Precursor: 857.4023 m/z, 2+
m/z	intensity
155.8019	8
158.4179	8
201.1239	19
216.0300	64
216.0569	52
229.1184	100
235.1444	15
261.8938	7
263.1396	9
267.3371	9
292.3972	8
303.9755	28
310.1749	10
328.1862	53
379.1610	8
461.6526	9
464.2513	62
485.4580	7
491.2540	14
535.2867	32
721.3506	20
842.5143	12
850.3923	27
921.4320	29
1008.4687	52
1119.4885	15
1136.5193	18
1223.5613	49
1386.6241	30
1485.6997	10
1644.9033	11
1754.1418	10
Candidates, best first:
1) VEVYSQSAEADAPGYK, probability 0.99
Modifications: none | Mass error: +0.4 ppm | Measured neutral mass: 1712.790 Da
Peak labels:
229.1184,b2
464.2513,y4
328.1862,b3
1008.4687,y10
1223.5613,y12
535.2867,y5
1386.6241,y13
921.4320,y9
850.3923,y8
721.3506,y7
201.1239,a2
1136.5193,y11
1119.4885,y11-NH3
235.1444,internal-VY-CO
491.2540,b4
1485.6997,y14
310.1749,y2
263.1396,internal-VY
379.1610,internal-YSQ

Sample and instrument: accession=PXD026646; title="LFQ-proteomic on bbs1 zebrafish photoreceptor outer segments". Material from Danio rerio was analysed. Recorded for this sample: material: photoreceptor outer segments (retina); genotype: bbs1 knockout; time: adult, 5 months; extract: sucrose gradient enriched outer segments. Protease for the digest: trypsin. MS instrument: Q Exactive HF | fragmentation: HCD.